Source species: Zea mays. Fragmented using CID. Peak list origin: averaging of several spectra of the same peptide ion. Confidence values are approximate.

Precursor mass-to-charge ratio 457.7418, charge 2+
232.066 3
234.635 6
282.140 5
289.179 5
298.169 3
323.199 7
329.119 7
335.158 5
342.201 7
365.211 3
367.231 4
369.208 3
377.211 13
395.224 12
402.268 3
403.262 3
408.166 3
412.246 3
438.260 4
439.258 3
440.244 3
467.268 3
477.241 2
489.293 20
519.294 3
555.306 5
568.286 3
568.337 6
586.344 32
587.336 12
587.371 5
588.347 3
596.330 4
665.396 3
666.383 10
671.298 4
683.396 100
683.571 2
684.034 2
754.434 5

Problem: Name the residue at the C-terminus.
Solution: Residue: lysine (K).

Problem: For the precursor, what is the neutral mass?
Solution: 913.469 Da [(m/z − 1.00728) × 2].

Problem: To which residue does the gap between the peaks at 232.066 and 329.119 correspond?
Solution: The two peaks differ by 97.053; this matches proline (P), residue mass 97.053.

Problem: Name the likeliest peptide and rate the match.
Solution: {"C[Carbamidomethyl]APPSLAAK": 0.99}

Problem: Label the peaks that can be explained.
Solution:
m/z 232.066: b(2)
m/z 282.140: int PPS
m/z 289.179: y(3)
m/z 298.169: int PSL
m/z 329.119: b(3)
m/z 342.201: y(7)++
m/z 369.208: y(8)-NH3++
m/z 395.224: int PPSL
m/z 402.268: y(4)
m/z 408.166: b(4)-H2O
m/z 440.244: int PSLAA
m/z 489.293: y(5)
m/z 568.337: y(6)-H2O
m/z 586.344: y(6)
m/z 665.396: y(7)-H2O
m/z 666.383: y(7)-NH3
m/z 683.396: y(7)
m/z 754.434: y(8)

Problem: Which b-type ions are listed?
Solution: b2 and b3.